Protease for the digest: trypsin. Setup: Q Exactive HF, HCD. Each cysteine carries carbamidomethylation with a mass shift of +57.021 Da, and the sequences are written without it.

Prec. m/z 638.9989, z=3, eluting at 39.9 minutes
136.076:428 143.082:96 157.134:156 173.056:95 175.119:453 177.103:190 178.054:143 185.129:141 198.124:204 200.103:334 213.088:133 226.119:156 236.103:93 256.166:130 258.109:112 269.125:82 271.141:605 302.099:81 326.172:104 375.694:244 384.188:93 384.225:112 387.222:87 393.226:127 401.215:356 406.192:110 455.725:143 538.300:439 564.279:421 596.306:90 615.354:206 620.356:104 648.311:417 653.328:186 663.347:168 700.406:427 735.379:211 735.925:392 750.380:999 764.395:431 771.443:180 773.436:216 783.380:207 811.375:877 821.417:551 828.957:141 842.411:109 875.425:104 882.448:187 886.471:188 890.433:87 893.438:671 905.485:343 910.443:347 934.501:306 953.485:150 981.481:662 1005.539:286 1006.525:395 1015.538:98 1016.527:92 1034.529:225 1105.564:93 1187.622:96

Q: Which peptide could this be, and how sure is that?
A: RYAAEGYVAIAPDLYSR
Certainty: 0.99
Competing matches: none

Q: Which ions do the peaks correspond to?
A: 750.380 y(6); 811.375 b(7); 981.481 b(9); 821.417 y(7); 175.119 y(1); 538.300 y(4); 136.076 imm Y; 648.311 b(6); 910.443 b(8); 934.501 y(8); 1005.539 y(9); 375.694 y(6)++; 783.380 a(7); 882.448 a(8); 653.328 y(5); 157.134 int. AI-CO; 953.485 a(9); 455.725 b(8)++; 185.129 int. AI; 213.088 int. PD; 256.166 int. AIA; 258.109 int. AEG; 406.192 b(7)++; 326.172 int. PDL; 143.082 int. AA

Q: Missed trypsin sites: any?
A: missed=1; after R1.